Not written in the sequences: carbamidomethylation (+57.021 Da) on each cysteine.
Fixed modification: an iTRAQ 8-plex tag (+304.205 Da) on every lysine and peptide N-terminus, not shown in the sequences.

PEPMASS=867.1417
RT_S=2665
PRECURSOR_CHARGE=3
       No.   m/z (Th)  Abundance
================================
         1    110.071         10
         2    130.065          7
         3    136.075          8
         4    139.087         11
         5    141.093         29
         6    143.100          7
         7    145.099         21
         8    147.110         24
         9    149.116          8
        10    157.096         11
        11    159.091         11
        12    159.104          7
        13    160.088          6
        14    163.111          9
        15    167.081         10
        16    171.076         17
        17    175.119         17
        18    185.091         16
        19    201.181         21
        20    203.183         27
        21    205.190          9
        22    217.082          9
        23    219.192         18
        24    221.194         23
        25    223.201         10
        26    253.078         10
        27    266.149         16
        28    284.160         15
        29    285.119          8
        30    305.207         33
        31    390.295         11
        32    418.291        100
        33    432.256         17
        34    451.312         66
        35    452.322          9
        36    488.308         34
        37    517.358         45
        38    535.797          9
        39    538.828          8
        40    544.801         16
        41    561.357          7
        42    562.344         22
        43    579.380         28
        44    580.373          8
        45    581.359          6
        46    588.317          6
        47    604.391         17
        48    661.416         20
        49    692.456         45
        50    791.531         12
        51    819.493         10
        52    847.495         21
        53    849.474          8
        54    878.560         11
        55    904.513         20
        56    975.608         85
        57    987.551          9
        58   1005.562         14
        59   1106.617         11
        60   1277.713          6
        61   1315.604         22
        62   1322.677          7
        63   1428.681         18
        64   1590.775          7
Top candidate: IVSGWGTTSEGGSTPSVLQK
Probability: 99%
PTMs: only the fixed ones; Theoretical neutral mass: 2598.4115 Da; Precursor mass error: -3.1 ppm; Share of listed intensity explained: 59%; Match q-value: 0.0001; Peptide ends: one end was not made by the enzyme
Matched peaks:
157.10: internal PS-CO
159.09: imm W
167.08: internal PS-H2O
185.09: internal PS
217.08: internal SE
266.15: internal PSV-H2O
284.16: internal PSV
390.30: a1
418.29: b1
451.31: y1
488.31: y6²⁺
517.36: b2
538.83: y7²⁺
562.34: y2-NH3
579.38: y2
604.39: b3
661.42: b4
692.46: y3
791.53: y4
819.49: a5
847.50: b5
878.56: y5
904.51: b6
975.61: y6
987.55: b7-H2O
1005.56: b7
1106.62: b8
1277.71: y10
1322.68: b10

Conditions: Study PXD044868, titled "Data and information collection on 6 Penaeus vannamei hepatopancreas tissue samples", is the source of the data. The sample analysed here came from Penaeus vannamei. Sample conditions: material: hepatopancreas; treatment: white spot syndrome virus infection; time: 12 h post infection. The peptides result from digestion with trypsin. The mass spectrometer was Q Exactive HF.